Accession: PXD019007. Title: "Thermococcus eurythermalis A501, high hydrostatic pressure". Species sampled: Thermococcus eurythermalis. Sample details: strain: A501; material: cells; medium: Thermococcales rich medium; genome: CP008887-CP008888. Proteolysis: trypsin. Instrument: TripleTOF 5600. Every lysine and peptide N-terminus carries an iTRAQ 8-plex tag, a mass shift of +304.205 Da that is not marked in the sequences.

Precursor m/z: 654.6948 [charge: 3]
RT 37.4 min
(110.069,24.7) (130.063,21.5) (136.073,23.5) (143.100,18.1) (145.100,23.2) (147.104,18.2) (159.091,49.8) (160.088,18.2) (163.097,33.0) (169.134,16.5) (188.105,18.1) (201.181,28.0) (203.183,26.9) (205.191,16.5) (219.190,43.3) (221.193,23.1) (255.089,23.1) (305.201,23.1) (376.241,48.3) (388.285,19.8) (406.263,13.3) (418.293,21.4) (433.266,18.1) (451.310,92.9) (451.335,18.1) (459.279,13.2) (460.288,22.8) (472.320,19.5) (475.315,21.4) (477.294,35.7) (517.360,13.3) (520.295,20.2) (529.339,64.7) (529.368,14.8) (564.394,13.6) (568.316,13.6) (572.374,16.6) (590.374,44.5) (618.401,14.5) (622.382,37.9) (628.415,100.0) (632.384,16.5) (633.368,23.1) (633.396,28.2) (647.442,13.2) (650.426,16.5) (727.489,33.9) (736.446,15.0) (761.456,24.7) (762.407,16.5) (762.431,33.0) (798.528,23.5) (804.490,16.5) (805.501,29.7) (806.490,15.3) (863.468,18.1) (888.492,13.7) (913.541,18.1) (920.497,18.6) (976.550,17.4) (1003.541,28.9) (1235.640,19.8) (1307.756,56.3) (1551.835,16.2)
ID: ASGIETGEDAVVGALIR
Est. probability: 99%
Alternative assignments: nothing close
Modifications: only the fixed ones
Chemical formula: C77[13C]7H144N23[15N]O29
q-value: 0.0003
Protein match: Squalene cyclase C-terminal domain-containing protein (TEU_04005, A0A097QSY1)
Residues: 115-131
Organism: Thermococcus eurythermalis
Measured neutral mass: 1961.063 Da
Residues the ladder does not order: A1-G3, A14-R17
Peak labels: y(4) (472.32); b(3) (520.30); y(5) (529.34); y(6) (628.42); b(4) (633.40); y(7) (727.49); b(5) (762.43); y(8) (798.53); b(6) (863.47); y(9) (913.54); b(7) (920.50)